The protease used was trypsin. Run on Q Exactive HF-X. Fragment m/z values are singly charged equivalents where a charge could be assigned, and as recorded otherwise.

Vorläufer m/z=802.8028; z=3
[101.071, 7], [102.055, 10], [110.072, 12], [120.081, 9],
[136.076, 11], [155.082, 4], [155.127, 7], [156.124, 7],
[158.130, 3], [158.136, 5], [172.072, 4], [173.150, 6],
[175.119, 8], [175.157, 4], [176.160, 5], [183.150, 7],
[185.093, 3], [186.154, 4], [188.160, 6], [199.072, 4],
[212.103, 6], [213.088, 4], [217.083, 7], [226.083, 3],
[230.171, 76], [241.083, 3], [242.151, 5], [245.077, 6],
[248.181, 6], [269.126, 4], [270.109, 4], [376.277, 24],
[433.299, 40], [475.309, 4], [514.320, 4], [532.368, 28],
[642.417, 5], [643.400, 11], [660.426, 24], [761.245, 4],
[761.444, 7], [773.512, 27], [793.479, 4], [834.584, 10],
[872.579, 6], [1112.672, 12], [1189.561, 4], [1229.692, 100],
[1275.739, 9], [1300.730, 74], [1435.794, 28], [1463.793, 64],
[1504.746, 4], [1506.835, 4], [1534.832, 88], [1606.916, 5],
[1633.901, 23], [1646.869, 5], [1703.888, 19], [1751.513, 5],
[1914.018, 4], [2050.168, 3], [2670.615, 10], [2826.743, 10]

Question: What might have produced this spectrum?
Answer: (+229.16)-AK(+229.16)GPGGTSDAYAVIQVGK(+229.16) (99%)

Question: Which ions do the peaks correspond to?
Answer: [(101.071, "imm Q"), (136.076, "imm Y"), (155.082, "int GP"), (212.103, "int GPG"), (230.171, "tag ion"), (242.151, "int IQ"), (269.126, "int GPGG"), (376.277, "y1"), (433.299, "y2"), (514.320, "b7 2+"), (532.368, "y3"), (642.417, "y4-H2O"), (643.400, "y4-NH3"), (660.426, "y4"), (773.512, "y5"), (872.579, "y6"), (1229.692, "b9"), (1300.730, "b10"), (1435.794, "a11"), (1463.793, "b11"), (1506.835, "a12"), (1534.832, "b12"), (1633.901, "b13")]

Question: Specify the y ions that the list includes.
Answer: y1, y2, y3, y4, y5 and y6.

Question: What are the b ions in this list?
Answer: b7, b9, b10, b11, b12 and b13.